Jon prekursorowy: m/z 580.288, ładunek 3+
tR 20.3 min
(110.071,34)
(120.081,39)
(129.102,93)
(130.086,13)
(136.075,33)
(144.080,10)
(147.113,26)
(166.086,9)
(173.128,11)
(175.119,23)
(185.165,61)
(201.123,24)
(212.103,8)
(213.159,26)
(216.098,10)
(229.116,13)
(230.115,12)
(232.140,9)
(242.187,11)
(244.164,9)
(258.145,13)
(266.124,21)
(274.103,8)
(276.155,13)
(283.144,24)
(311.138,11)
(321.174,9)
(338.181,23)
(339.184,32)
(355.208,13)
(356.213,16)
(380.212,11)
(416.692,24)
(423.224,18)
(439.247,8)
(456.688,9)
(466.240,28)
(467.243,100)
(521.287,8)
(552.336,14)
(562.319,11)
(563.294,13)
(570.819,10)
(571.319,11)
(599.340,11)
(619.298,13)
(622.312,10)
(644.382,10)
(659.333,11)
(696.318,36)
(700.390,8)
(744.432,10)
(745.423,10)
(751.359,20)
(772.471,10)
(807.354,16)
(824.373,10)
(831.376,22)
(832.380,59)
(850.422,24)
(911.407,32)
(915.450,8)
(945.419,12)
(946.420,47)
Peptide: LKDLETQSQDGTFEK [99%]
Chemical formula: C74H119N19O29 | Explained intensity: 26% | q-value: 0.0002 | Stretches of unproven order: L1-K2, D3-E5, D10-T12
Labelled peaks:
ion	m/z
imm F	120.08
y1-H2O	129.10
y1-NH3	130.09
y1	147.11
b2	242.19
y2-H2O	258.15
y2	276.16
y3	423.22
b5	599.34
y6	696.32
b6	700.39
y7-NH3	807.35
y7	824.37
y8	911.41

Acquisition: Experimental condition: organism: human gut metagenome; material: feces (ex vivo cultured gut microbiota). Digestion: trypsin. Fragmentation was carried out by HCD, with Orbitrap Exploris 480 as the instrument.